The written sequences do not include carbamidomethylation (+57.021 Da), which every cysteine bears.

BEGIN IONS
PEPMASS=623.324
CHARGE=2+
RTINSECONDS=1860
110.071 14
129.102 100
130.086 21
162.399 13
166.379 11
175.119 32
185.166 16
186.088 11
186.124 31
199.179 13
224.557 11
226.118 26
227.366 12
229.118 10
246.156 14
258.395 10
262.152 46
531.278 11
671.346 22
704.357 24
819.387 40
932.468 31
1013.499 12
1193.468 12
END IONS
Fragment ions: 175.119: y1 +R, 262.152: y2 +S, 704.357: y6, 819.387: y7 +D, 932.468: y8 +I, 186.088: b2 +AN
Suggested sequence: ANKIDDVIDSR
Confidence: very strong, 99%
Monoisotopic mass: 1244.6361 Da; Share of listed intensity explained: 34%; Bonds covered: 6 of 10; Source protein: Polypeptide N-acetylgalactosaminyltransferase 11 (GALNT11, Q8NCW6); Location: 73-83; Order not fixed by the main ion series: A1-N2, D6-D9

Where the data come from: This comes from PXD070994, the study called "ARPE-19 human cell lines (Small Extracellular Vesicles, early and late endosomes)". The sample is from Homo sapiens. The sample: strain: ARPE-19; material: late endosomes; genotype: wild type. Proteins were proteolysed with trypsin. The mass spectrometer was Q Exactive HF.